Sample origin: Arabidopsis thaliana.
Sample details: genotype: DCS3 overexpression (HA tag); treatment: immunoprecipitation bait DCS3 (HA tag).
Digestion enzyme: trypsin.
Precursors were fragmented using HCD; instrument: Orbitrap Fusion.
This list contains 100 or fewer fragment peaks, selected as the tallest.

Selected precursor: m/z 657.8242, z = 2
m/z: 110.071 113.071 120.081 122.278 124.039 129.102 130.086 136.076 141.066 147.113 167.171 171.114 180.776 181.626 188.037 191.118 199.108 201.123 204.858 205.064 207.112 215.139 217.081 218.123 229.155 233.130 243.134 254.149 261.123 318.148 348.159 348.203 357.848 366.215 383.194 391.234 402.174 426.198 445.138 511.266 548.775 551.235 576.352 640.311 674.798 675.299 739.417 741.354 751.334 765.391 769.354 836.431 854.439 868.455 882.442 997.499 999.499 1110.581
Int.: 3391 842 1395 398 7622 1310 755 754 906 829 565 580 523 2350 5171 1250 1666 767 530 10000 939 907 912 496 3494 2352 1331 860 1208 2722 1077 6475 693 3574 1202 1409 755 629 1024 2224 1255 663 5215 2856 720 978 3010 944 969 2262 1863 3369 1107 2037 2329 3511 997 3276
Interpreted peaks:
229.16	y2+ +PL
366.22	y3+ +H
576.35	y5+ +PL
739.42	y6+ +Y
868.46	y7+ +E
997.50	y8+ +E
1110.58	y9+ +L
205.06	b2+ +GM(ox)
318.15	b3+ +L
348.20	y3-H2O+
141.07	b2-CH4SO+
254.15	b3-CH4SO+
383.19	b4-CH4SO+
675.30	b6-CH4SO+
511.27	YPLH internal
110.07	Imm-H
136.08	Imm-Y
Top candidate: GM(ox)LEEYPLHPL
ID confidence: 99%
Calculated monoisotopic mass: 1313.6326 Da
Mass error: +1.0 ppm
Share of listed intensity explained: 47%
Cleavages seen: 7 of 10
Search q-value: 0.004
Observed mass: 1313.634 Da
Peptide ends: one end was not made by the enzyme